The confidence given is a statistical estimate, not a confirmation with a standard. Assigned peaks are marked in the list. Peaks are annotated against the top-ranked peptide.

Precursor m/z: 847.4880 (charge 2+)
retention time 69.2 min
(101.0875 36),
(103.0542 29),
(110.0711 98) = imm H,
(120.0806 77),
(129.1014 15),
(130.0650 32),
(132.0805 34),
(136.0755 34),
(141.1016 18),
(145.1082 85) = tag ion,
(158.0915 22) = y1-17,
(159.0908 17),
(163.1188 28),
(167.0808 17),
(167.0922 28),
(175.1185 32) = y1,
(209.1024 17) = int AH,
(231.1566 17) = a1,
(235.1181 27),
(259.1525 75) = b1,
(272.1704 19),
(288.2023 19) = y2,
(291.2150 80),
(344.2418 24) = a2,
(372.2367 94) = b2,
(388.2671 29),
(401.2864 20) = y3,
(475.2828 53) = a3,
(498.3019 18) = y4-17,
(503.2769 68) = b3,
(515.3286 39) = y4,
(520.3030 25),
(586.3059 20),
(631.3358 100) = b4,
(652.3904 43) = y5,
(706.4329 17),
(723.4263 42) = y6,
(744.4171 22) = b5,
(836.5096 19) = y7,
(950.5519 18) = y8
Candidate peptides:
* (+144.10)-NLMQLNLAHNILR: 99%
Molecular formula: C71[13C]3H128N23[15N]O19S; Calculated monoisotopic mass: 1692.9579 Da; Precursor error: +2.1 ppm; Matched intensity: 61%; Backbone bonds with an ion: 12 of 12; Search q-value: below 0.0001; From protein: Prolargin (PRELP, P51888); Protein's organism: Homo sapiens; Measured neutral mass: 1692.961 Da

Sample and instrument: This one is from Homo sapiens. Conditions of this sample: material: brain vessel tissue; groups in itraq mix: control and three intracranial aneurysm subgroups (pooled). Digest: trypsin. Measured on LTQ Orbitrap (HCD).